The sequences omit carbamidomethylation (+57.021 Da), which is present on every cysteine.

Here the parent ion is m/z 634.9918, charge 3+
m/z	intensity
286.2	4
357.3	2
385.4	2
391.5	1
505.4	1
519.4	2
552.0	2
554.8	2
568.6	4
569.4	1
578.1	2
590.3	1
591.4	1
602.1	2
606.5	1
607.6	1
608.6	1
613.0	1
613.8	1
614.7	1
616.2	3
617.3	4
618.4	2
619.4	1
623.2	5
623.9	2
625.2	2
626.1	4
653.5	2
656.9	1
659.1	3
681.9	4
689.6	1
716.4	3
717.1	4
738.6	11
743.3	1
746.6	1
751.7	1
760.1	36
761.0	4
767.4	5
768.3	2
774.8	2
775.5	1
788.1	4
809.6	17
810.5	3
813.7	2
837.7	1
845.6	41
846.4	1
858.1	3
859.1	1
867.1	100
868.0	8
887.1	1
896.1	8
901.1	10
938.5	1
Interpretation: GIDVSDITHVVNFDFPK (confidence 99%)
Theoretical neutral mass: 1901.9523 Da
Precursor error: +0.7 ppm
Cleavages seen: 10 of 16
Observed mass: 1901.954 Da
Order not shown by the fragments: I7-T8, H9-V10, F13-K17
Interpreted peaks: 286.2 [b3+], 519.4 [b10++], 552.0 [y9++], 616.2 [y16+++], 626.1 [b12++], 659.1 [y11++], 716.4 [y12++], 760.1 [y13++], 767.4 [y6+], 768.3 [y6+ iso1], 809.6 [y14++], 867.1 [y15++]

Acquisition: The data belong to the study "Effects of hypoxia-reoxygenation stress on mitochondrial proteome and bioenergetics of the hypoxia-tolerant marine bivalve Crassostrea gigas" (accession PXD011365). The sample was sourced from Magallana gigas. Recorded for this sample: material: gill mitochondria; extract: phosphoprotein-enriched mitochondrial proteins. Protease for the digest: trypsin. Precursor fragmentation: CID. Fragment masses are of low resolution, good to about 0.5 m/z.